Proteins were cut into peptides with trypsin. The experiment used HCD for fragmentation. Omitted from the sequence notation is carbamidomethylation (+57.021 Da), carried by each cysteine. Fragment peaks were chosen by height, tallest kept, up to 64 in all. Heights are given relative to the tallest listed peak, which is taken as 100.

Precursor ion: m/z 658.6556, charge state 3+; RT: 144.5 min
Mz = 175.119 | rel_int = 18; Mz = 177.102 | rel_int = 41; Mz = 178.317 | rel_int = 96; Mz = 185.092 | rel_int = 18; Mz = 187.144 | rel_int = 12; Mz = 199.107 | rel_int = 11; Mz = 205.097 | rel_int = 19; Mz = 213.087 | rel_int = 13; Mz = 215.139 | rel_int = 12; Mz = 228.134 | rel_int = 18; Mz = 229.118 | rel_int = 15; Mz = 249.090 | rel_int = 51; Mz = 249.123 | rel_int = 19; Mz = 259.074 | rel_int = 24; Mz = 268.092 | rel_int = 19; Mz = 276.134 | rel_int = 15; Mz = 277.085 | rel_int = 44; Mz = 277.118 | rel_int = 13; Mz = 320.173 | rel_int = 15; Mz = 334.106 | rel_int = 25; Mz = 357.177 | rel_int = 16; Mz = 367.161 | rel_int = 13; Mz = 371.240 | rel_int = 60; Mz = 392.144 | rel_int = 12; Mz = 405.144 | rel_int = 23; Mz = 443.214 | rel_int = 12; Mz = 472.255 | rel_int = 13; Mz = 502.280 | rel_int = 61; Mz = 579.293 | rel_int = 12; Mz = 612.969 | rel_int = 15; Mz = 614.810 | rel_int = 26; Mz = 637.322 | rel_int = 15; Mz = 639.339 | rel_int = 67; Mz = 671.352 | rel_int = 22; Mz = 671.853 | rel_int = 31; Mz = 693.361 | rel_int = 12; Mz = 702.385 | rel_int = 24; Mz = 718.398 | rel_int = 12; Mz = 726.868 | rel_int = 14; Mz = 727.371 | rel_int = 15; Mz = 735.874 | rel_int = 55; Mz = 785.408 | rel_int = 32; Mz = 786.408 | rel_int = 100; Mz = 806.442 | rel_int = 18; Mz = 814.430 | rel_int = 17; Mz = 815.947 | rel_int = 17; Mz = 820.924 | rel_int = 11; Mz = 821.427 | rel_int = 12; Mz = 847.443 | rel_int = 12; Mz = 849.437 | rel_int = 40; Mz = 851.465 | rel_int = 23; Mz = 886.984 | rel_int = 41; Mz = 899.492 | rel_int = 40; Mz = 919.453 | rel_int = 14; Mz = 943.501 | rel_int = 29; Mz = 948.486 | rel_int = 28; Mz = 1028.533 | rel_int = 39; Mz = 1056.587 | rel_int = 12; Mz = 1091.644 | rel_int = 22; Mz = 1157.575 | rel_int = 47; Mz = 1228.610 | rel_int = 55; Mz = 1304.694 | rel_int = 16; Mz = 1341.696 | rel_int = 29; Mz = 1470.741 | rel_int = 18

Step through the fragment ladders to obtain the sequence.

The precursor ion at m/z 658.6556 carries charge 3+, so its neutral mass is 1972.945 Da.

y ions read from the C-terminal end; the starting point is water plus a proton (19.018):
y1 175.119: +156.101 = R
y3 371.240: +196.121 = perhaps P + V (order unknown)
y4 502.280: +131.040 = M
y5 639.339: +137.059 = H
y6 786.408: +147.069 = F
y7 899.492: +113.084 = L/I
y8 1028.533: +129.041 = E
y9 1157.575: +129.042 = E
y10 1228.610: +71.035 = A
y11 1341.696: +113.086 = L/I
y12 1470.741: +129.045 = E
The gap from the last y ion to the whole peptide (MH+) is 503.21, which corresponds to a gap, left open

Start at 1.007 (a proton) and follow the b series from the N-terminus:
b2 277.085: +276.078 = perhaps E + M(+15.99) (order unknown)
b3 334.106: +57.021 = G
b4 405.144: +71.038 = A

Joining the ladders at b 405.144 and y 1470.741: 99.07 = V

What the steps support is [276.078 Da]GAVELAEELFHM[196.121 Da]R; they leave the rest open. L is written for L/I.

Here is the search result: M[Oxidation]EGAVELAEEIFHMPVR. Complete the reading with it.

276.078: M[Oxidation]E, 276.078 by calculation
196.121: PV, 196.121 by calculation
Total: 1972.939 Da calculated, 1972.945 Da from the precursor.

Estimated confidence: 99%
Labelled peaks: 786.41 (y(6)) | 639.34 (y(5)) | 502.28 (y(4)) | 371.24 (y(3)) | 735.87 (y(12)++) | 1228.61 (y(10)) | 249.09 (a(2)) | 1157.58 (y(9)) | 277.09 (b(2)) | 849.44 (y(15)++) | 899.49 (y(7)) | 1028.53 (y(8)) | 785.41 (y(13)++) | 671.85 (y(11)++ isotope) | 1341.70 (y(11)) | 614.81 (y(10)++) | 334.11 (b(3)) | 259.07 (b(2)-H2O) | 405.14 (b(4)) | 671.35 (y(11)++) | 175.12 (y(1)) | 228.13 (int(GAV)) | 1470.74 (y(12)) | 357.18 (int(EGAV)) | 229.12 (int(VE)) | 637.32 (parent-CH4SO+++) | 320.17 (y(5)++) | 727.37 (y(12)-H2O++ isotope) | 726.87 (y(12)-H2O++) | 213.09 (b(2)-CH4SO) | 821.43 (y(14)++ isotope) | 579.29 (y(9)++) | 443.21 (int(ELAE)) | 820.92 (y(14)++)